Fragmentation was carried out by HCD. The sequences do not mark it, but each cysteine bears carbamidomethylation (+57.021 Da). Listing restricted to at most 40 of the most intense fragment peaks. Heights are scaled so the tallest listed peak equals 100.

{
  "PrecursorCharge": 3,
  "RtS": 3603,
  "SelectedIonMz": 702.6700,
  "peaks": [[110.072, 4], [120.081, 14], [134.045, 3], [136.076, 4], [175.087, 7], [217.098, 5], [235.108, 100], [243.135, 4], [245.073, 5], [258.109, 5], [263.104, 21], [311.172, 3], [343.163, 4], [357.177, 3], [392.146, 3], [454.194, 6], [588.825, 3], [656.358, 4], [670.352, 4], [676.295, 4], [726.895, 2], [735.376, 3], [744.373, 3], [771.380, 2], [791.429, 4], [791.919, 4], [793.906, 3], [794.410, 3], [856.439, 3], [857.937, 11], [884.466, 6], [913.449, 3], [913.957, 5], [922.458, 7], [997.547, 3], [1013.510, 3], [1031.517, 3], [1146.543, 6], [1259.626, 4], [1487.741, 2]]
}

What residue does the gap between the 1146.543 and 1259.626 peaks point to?
The step is 113.083; leucine or isoleucine (L/I) has residue mass 113.084 and matches it.

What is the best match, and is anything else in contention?
1) DFEGAVDLLDKLNHYLED, 90%

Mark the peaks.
[(235.108, "a2"), (263.104, "b2"), (120.081, "immonium F"), (857.937, "y15²⁺"), (922.458, "b16²⁺"), (1146.543, "y9"), (913.957, "b16-NH3²⁺"), (258.109, "int. EGA"), (243.135, "int. LE"), (110.072, "immonium H"), (343.163, "int. GAVD"), (676.295, "y5"), (1259.626, "y10"), (136.076, "immonium Y"), (794.410, "y13²⁺ M+1"), (392.146, "b3"), (1031.517, "y8"), (744.373, "y12²⁺"), (793.906, "y13²⁺"), (357.177, "int. EGAV"), (134.045, "y1"), (1013.510, "y8-H2O"), (1487.741, "y12")]

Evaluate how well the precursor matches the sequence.
The deviation from the calculated m/z of 702.6724 is -3.4 ppm.